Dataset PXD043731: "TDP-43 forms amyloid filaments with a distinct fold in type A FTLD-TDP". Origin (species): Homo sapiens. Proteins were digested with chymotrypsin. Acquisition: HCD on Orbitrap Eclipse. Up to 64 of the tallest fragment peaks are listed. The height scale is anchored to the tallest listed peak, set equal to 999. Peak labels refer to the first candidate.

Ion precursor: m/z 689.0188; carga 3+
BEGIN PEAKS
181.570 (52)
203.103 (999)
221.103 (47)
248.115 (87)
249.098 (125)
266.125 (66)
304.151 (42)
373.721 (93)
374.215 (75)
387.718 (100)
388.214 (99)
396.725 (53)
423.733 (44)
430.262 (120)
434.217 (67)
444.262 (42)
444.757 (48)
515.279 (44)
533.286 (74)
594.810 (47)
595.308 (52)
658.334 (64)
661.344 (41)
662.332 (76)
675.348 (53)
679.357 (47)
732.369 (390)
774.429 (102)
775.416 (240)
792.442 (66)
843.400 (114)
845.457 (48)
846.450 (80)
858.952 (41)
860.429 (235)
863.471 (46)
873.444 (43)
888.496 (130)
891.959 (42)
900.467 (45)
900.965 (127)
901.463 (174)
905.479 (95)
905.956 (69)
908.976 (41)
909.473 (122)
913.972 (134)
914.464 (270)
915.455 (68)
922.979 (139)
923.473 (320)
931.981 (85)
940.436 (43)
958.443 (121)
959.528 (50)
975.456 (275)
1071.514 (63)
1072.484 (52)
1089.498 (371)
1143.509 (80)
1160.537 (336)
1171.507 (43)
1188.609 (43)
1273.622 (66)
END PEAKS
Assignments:
  203.103 y2+ +PS
  304.151 y3+ +T
  675.348 y6+ +NRT
  732.369 y7+ +G
  860.429 y8+ +Q
  975.456 y9+ +D
  1089.498 y10+ +N
  1160.537 y11+ +A
  1273.622 y12+ +I
  900.467 y17++
  266.125 b2+ +QH
  679.357 b6+
  792.442 b7+ +I
  396.725 b7++
  931.981 b17++
  843.400 y8-NH3+
  1143.509 y11-NH3+
  891.959 y17-NH3++
  248.115 b2-H2O+
  249.098 b2-NH3+
  434.217 b4-NH3+
  533.286 b5-NH3+
  661.344 b6-H2O+
  662.332 b6-NH3+
  774.429 b7-H2O+
  775.416 b7-NH3+
  387.718 b7-H2O++
  388.214 b7-NH3++
  888.496 b8-NH3+
  444.262 b8-H2O++
  444.757 b8-NH3++
  1188.609 b11-NH3+
  594.810 b11-NH3++
  922.979 b17-H2O++
  923.473 b17-NH3++
  595.308 b11-NH3++ isotope
Assignment: QHGKVEIIANDQGNRTTPS
Match confidence: almost certain, 99%
Chemical formula: C85H141N29O31
Calculated mass: 2064.0348 Da
Precursor mass error: -0.1 ppm
Matched intensity: 70%
Order not fixed by the main ion series: Q1-H2, G3-E6, N14-T16, P18-S19